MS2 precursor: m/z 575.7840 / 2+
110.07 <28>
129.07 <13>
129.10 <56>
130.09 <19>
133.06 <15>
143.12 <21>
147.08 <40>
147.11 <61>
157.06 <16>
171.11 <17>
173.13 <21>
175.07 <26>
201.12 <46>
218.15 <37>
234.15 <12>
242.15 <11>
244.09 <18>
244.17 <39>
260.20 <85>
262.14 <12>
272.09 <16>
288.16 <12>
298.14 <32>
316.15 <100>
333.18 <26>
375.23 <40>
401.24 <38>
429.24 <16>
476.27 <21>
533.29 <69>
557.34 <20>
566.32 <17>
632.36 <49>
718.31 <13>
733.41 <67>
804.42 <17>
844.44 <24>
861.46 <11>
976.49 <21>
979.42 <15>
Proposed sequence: SSDQTVSIDAK
Probability correct: 99%
Alternative assignments: none found
Modified residues: none; Calculated monoisotopic mass: 1149.5513 Da; Bonds covered: 8 of 10; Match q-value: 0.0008; Organism: Danio rerio; Observed mass: 1149.553 Da; Order taken from the database: S7-I8
Explained peaks: 129.10 (y_1-H2O) | 130.09 (y_1-NH3) | 147.08 (a_2) | 147.11 (y_1) | 157.06 (b_2-H2O) | 175.07 (b_2) | 201.12 (y_2-NH3) | 218.15 (y_2) | 244.09 (int. DQ) | 272.09 (b_3-H2O) | 288.16 (int. TVS) | 316.15 (y_3-NH3) | 333.18 (y_3) | 401.24 (int. TVSI) | 429.24 (y_4-NH3) | 533.29 (y_5) | 632.36 (y_6) | 733.41 (y_7) | 844.44 (y_8-NH3) | 861.46 (y_8) | 976.49 (y_9)

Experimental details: The sample material stems from Danio rerio. Tissue lysis in NP-40 buffer, reduction/alkylation, protein aggregation capture on magnetic beads, trypsin/LysC digestion, C18 desalting; nanoLC 50 cm C18, 195 min gradient, Orbitrap Exploris 480 DDA Top15 HCD. The sample: material: gut; genotype: wild type. The peptides come from proteins digested with trypsin. Tandem mass spectra were obtained on Orbitrap Exploris 480 by means of HCD fragmentation.